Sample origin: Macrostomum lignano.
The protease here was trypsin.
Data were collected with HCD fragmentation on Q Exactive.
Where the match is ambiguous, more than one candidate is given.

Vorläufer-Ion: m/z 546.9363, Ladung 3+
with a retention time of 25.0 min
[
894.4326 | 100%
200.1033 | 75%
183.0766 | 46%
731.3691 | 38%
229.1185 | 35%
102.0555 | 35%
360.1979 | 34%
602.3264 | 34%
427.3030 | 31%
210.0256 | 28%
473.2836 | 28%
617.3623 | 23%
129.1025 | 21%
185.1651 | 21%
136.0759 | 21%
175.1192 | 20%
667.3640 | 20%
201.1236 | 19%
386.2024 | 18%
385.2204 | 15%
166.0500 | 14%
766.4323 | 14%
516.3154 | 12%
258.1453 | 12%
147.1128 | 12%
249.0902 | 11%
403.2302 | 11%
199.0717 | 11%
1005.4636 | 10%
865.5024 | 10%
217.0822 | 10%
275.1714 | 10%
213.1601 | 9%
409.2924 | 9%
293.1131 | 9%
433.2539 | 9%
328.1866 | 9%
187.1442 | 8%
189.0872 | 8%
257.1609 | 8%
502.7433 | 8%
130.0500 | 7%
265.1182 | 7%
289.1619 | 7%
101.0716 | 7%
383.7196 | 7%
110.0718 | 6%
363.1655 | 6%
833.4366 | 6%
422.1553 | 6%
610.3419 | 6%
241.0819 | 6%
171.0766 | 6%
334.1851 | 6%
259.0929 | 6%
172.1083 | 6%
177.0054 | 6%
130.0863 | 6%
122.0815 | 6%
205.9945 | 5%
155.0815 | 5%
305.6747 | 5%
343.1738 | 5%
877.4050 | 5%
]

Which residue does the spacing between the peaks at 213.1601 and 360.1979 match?
The spacing of 147.0378 matches methionine (M) with oxidation, whose residue mass is 147.0354.

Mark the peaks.
y1 +K 147.11
y2 +Q 275.17
y3 +Q 403.23
y4 +I 516.32
y5 +T 617.36
y7 +SE 833.44
b2 +VI 213.16
b3 +M[+15.9949] 360.20
y1-H2O 129.10
y1-NH3 130.09
y2-H2O 257.16
y2-NH3 258.15
y3-H2O 385.22
y3-NH3 386.20
a2 185.17
immonium Q 101.07
immonium E 102.06

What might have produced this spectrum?
VIM[+15.9949]TSEESETIQQK
Estimated confidence: secure

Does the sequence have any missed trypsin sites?
Count: 0.